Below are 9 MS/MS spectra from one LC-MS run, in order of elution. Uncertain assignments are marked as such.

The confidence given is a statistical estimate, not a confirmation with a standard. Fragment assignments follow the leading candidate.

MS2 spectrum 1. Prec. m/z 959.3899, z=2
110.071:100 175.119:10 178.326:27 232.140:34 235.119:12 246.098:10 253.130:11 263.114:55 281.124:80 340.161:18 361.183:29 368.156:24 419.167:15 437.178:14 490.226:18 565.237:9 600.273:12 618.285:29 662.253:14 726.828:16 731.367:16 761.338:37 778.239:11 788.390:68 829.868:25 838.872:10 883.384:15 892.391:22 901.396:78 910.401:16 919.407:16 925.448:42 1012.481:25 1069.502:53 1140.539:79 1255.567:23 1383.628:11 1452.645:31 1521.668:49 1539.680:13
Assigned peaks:
| m/z | ion |
|---|---|
| 175.119 | y1 |
| 232.140 | y2 |
| 361.183 | y3 |
| 490.226 | y4 |
| 618.285 | y5 |
| 731.367 | y6 |
| 788.390 | y7 |
| 925.448 | y8 |
| 1012.481 | y9 |
| 1069.502 | y10 |
| 1140.539 | y11 |
| 1255.567 | y12 |
| 1383.628 | y13 |
| 281.124 | b2 |
| 368.156 | b3 |
| 778.239 | b6 |
| 600.273 | y5-H2O |
| 1452.645 | y14-H3PO4 |
| 726.828 | y14-H3PO4(2+) |
| 1539.680 | y15-H3PO4 |
| 838.872 | y16-H3PO4(2+) |
| 263.114 | b2-H2O |
| 437.178 | b4-H3PO4 |
| 565.237 | b5-H3PO4 |
| 253.130 | a2 |
| 340.161 | a3 |
| 910.401 | parent-H3PO4(2+) |
| 110.071 | imm. H |
Proposed peptide: [Acetyl]-THSS[Phospho]QDAGSHGIQEEGR (99%)
Bonds covered: 15 of 16 | Protein's organism: Mus musculus | Residues the ladder does not order: T1-H2

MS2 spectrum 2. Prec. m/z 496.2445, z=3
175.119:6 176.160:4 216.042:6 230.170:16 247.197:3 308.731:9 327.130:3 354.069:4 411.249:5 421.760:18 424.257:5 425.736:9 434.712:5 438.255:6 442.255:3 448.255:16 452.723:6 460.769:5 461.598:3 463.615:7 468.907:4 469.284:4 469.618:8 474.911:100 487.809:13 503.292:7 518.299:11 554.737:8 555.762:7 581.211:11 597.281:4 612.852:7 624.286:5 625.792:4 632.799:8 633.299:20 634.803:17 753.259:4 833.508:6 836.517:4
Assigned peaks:
| m/z | ion |
|---|---|
| 175.119 | y1 |
| 581.211 | y3 |
| 753.259 | y5 |
| 555.762 | y6(2+) |
| 474.911 | parent-CH4SO(3+) |
| 216.042 | imm. Y(ph) |
| 230.170 | cleaved tag |
Proposed peptide: [TMT6plex]-M[Oxidation]K[TMT6plex]GDY[Phospho]YR (50%) / [TMT6plex]-M[Oxidation]K[TMT6plex]GDYY[Phospho]R (40%)
Positional isomers that this scan does not fully resolve.

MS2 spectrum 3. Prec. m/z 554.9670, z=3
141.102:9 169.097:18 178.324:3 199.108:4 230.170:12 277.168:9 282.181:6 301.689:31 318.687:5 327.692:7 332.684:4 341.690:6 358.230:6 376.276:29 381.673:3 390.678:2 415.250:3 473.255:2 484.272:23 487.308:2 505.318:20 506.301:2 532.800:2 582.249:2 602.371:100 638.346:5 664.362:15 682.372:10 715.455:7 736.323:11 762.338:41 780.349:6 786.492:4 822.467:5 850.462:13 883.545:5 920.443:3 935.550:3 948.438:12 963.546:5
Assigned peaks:
| m/z | ion |
|---|---|
| 376.276 | y1 |
| 505.318 | y2 |
| 602.371 | y3 |
| 301.689 | y3(2+) |
| 715.455 | y4 |
| 786.492 | y5 |
| 883.545 | y6 |
| 358.230 | b1 |
| 415.250 | b2 |
| 582.249 | b3 |
| 780.349 | b5 |
| 948.438 | b7 |
| 487.308 | y2-H2O |
| 484.272 | b3-H3PO4 |
| 682.372 | b5-H3PO4 |
| 762.338 | b5-H2O |
| 850.462 | b7-H3PO4 |
| 963.546 | b8-H3PO4 |
| 920.443 | a7 |
| 141.102 | int PA-CO |
| 169.097 | int PA |
| 199.108 | int PT |
| 282.181 | int PAL |
| 230.170 | cleaved tag |
Proposed peptide: [TMT6plex]-QGS[Phospho]PTPALPEK[TMT6plex] (99%)
Bonds covered: 9 of 10 | Protein's organism: Mus musculus | Residues the ladder does not order: P4-T5

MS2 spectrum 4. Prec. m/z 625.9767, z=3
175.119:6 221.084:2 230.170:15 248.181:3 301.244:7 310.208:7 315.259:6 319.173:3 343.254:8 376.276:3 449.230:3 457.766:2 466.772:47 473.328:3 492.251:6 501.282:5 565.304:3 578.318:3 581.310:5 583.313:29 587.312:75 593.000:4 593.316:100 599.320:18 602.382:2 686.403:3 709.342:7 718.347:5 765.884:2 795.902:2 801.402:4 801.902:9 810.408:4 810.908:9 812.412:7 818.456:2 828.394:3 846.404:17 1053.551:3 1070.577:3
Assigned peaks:
| m/z | ion |
|---|---|
| 175.119 | y1 |
| 310.208 | y3(2+) |
| 466.772 | y6(2+) |
| 343.254 | b1 |
| 492.251 | b2 |
| 602.382 | y3-NH3 |
| 818.456 | y5-NH3 |
| 457.766 | y6-H2O(2+) |
| 501.282 | y7-H3PO4(2+) |
| 718.347 | y11-H3PO4(2+) |
| 846.404 | b6-H3PO4 |
| 315.259 | a1 |
| 565.304 | a3 |
| 593.316 | parent-H3PO4(3+) |
| 230.170 | cleaved tag |
Proposed peptide: [TMT6plex]-IC[Methylthio]TPSS[Phospho]PSESK[TMT6plex]R (95%)
Bonds covered: 5 of 11 | Protein's organism: Mus musculus | Residues the ladder does not order: T3-S6, P7-E9, S10-K11

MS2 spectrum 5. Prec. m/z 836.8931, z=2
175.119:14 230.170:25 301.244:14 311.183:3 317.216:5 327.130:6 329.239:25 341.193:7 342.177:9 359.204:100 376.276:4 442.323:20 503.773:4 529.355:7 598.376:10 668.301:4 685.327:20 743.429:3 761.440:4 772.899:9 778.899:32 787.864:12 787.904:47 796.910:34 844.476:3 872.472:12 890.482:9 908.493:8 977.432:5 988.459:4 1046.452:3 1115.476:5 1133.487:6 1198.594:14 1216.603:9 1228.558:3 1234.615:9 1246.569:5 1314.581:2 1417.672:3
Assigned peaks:
| m/z | ion |
|---|---|
| 175.119 | y1 |
| 359.204 | y3 |
| 685.327 | y6 |
| 977.432 | y8 |
| 329.239 | b1 |
| 442.323 | b2 |
| 529.355 | b3 |
| 988.459 | b6 |
| 1314.581 | b9 |
| 341.193 | y3-H2O |
| 342.177 | y3-NH3 |
| 668.301 | y6-NH3 |
| 1046.452 | y9-H3PO4 |
| 1133.487 | y10-H3PO4 |
| 1246.569 | y11-H3PO4 |
| 598.376 | b4-H3PO4 |
| 761.440 | b5-H3PO4 |
| 890.482 | b6-H3PO4 |
| 1216.603 | b9-H3PO4 |
| 301.244 | a1 |
| 787.904 | parent-H3PO4(2+) |
| 327.130 | int PND |
| 230.170 | cleaved tag |
Proposed peptide: [TMT6plex]-VLSS[Phospho]YEPNDPSR (99%)
Bonds covered: 7 of 11 | Protein's organism: Mus musculus | Residues the ladder does not order: Y5-E6, P7-D9, P10-S11

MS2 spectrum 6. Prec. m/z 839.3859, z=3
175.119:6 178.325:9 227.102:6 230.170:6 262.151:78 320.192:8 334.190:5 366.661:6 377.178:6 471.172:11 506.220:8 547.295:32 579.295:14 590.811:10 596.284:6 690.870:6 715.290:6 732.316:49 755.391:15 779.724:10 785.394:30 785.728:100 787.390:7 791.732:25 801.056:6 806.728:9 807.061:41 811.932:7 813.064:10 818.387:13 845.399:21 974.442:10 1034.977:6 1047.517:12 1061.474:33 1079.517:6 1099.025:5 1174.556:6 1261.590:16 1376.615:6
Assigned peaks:
| m/z | ion |
|---|---|
| 175.119 | y1 |
| 262.151 | y2 |
| 377.178 | y3 |
| 506.220 | y4 |
| 732.316 | y6 |
| 366.661 | y6(2+) |
| 845.399 | y7 |
| 974.442 | y8 |
| 1061.474 | y9 |
| 1174.556 | y10 |
| 1261.590 | y11 |
| 1376.615 | y12 |
| 715.290 | y6-NH3 |
| 579.295 | b8-H3PO4(2+) |
| 787.390 | b12-H3PO4(2+) |
| 806.728 | parent-H3PO4(3+) |
| 227.102 | int EP |
| 471.172 | int PEED |
| 230.170 | cleaved tag |
Proposed peptide: [TMT6plex]-M[Oxidation]S[Phospho]REPTLDSISELPEEDSR (65%) / [TMT6plex]-M[Oxidation]SREPT[Phospho]LDSISELPEEDSR (35%)
Positional isomers that this scan does not fully resolve.
Protein's organism: Mus musculus

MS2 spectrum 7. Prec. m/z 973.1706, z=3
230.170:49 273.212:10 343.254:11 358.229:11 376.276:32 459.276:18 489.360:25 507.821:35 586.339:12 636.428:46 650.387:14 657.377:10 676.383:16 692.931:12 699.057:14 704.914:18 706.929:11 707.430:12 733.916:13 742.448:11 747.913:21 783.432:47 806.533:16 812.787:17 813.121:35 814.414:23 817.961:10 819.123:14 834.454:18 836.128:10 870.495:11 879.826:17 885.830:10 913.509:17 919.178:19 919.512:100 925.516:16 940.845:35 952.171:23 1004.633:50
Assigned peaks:
| m/z | ion |
|---|---|
| 343.254 | b1 |
| 586.339 | b3 |
| 657.377 | b4 |
| 507.821 | b5(2+) |
| 650.387 | b8(2+) |
| 706.929 | b9(2+) |
| 742.448 | b10(2+) |
| 230.170 | cleaved tag |
| 707.430 | b9(2+) iso1 |
Proposed peptide: [TMT6plex]-LNEAK[TMT6plex]PSTIATSM[Oxidation]RDSLIDS[Phospho]LT (30%) / [TMT6plex]-LNEAK[TMT6plex]PSTIATSM[Oxidation]RDS[Phospho]LIDSLT (30%) / [TMT6plex]-LNEAK[TMT6plex]PSTIATS[Phospho]M[Oxidation]RDSLIDSLT (20%) / [TMT6plex]-LNEAK[TMT6plex]PSTIAT[Phospho]SM[Oxidation]RDSLIDSLT (10%)
Positional isomers that this scan does not fully resolve.
Protein's organism: Mus musculus

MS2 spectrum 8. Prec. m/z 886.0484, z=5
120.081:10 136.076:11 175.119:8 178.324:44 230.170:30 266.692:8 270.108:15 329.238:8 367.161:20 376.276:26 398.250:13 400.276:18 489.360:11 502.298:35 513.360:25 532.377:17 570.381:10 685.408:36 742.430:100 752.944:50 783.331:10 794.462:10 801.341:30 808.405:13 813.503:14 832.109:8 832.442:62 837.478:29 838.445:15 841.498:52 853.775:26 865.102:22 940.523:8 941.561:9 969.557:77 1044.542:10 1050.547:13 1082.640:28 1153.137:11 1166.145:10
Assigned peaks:
| m/z | ion |
|---|---|
| 376.276 | y1 |
| 532.377 | y2 |
| 266.692 | y2(2+) |
| 398.250 | y7(3+) |
| 752.944 | y11(2+) |
| 502.298 | y11(3+) |
| 329.238 | b1 |
| 400.276 | b2 |
| 513.360 | b3 |
| 570.381 | b4 |
| 685.408 | b5 |
| 742.430 | b6 |
| 841.498 | b7 |
| 969.557 | b8 |
| 1082.640 | b9 |
| 794.462 | y12-H3PO4(2+) |
| 813.503 | a7 |
| 941.561 | a8 |
| 270.108 | int PGD |
| 367.161 | int PPGD |
| 120.081 | imm. F |
| 136.076 | imm. Y |
| 230.170 | cleaved tag |
Proposed peptide: [TMT6plex]-VALGDGVQLPPGDYSTT[Phospho]PGGTLFSTT[Phospho]PGGTRIIYDRK[TMT6plex] (25%) / [TMT6plex]-VALGDGVQLPPGDYS[Phospho]TTPGGTLFSTT[Phospho]PGGTRIIYDRK[TMT6plex] (15%) / [TMT6plex]-VALGDGVQLPPGDY[Phospho]STTPGGTLFSTT[Phospho]PGGTRIIYDRK[TMT6plex] (10%) / [TMT6plex]-VALGDGVQLPPGDYSTTPGGTLFS[Phospho]TT[Phospho]PGGTRIIYDRK[TMT6plex] (10%)
Positional isomers that this scan does not fully resolve.

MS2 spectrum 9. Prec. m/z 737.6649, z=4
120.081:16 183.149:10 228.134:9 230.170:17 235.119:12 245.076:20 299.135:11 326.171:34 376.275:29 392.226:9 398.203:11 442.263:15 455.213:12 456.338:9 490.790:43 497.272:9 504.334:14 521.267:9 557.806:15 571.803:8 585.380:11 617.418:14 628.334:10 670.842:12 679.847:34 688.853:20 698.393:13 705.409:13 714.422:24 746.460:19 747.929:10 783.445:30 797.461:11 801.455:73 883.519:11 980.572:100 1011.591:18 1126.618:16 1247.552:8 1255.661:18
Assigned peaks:
| m/z | ion |
|---|---|
| 376.275 | y1 |
| 504.334 | y2 |
| 617.418 | y3 |
| 746.460 | y4 |
| 883.519 | y5 |
| 442.263 | y5(2+) |
| 980.572 | y6 |
| 490.790 | y6(2+) |
| 698.393 | y10(2+) |
| 747.929 | y11(2+) |
| 797.461 | y12(2+) |
| 456.338 | b2 |
| 585.380 | b3 |
| 714.422 | b4 |
| 801.455 | b5 |
| 1011.591 | b7 |
| 1126.618 | b8 |
| 1255.661 | b9 |
| 783.445 | b5-H2O |
| 235.119 | int PH |
| 245.076 | int DE |
| 326.171 | int PID |
| 455.213 | int PIDE |
| 230.170 | cleaved tag |
Proposed peptide: [TMT6plex]-LIEESPIDEVVVTNTVPHELQK[TMT6plex] (99%)
Bonds covered: 16 of 21 | Protein's organism: Mus musculus | Residues the ladder does not order: L1-I2, P6-I7, T13-V16

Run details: Sample source (organism): Mus musculus. The study asks how the natural compound Corylin delays aging in mice, using proteome, phosphoproteome and lysine acetylome profiling of quadriceps, kidney and liver from male and female mice. Young, aged, and aged Corylin-treated mice are compared, with samples multiplexed by TMT 10-plex labeling alongside a pooled reference channel. These runs are the phosphoproteome part. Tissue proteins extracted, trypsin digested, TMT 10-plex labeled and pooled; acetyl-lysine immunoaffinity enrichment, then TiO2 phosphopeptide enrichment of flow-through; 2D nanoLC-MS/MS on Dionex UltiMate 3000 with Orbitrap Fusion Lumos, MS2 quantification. Peptides were produced with trypsin as the protease. MS/MS acquired on Orbitrap Fusion Lumos.